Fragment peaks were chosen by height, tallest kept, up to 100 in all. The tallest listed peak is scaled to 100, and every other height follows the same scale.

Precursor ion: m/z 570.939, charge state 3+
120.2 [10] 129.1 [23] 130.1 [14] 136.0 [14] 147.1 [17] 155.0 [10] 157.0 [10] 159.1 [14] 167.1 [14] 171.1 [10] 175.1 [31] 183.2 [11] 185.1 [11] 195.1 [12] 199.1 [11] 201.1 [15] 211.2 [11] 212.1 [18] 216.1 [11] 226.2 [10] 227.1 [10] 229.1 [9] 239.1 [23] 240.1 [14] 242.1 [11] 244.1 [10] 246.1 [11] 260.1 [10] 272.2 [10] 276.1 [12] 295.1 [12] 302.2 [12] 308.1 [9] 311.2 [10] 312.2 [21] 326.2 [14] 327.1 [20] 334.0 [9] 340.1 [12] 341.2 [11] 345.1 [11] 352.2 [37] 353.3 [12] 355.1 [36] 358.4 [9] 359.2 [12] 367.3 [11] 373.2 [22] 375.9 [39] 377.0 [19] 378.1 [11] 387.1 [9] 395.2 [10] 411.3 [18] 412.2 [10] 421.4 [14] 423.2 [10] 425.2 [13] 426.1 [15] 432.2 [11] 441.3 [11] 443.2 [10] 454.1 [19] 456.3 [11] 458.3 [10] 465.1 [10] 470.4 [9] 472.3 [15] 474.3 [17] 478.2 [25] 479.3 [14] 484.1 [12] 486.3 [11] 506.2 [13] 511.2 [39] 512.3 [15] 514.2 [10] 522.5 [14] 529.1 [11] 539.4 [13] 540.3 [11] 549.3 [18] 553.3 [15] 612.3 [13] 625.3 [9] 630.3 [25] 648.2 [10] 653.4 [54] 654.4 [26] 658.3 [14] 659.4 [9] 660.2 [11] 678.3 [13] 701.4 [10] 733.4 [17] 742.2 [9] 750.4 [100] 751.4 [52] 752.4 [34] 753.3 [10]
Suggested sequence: EY(+79.97)VGFATLPNQVHR
Confidence: near certain
Alternatives: -
Modifications: phosphorylation on Y2 | Intensity explained: 33% | Cleavages seen: 8 of 13 | Protein's organism: Mus musculus | Measured neutral mass: 1709.795 Da | Residues whose order the peaks leave open: E1-Y2, V3-G4, F5-L8
Peak identities: y1 (175.1); y2 (312.2); y3 (411.3); y4 (539.4); y5 (653.4); y6 (750.4); y6++ (375.9); b2 (373.2); b4 (529.1); b2-H2O (355.1); b3-H2O (454.1); b4-H2O (511.2); b5-H2O (658.3); a2 (345.1); immonium F (120.2); b4-H2O 13C (512.3); y5 13C (654.4); y6 13C (751.4)

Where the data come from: Sample species: Mus musculus. Tandem mass spectra were obtained on Orbitrap Fusion Lumos. Low-resolution MS/MS; allow 0.5 m/z on fragment masses.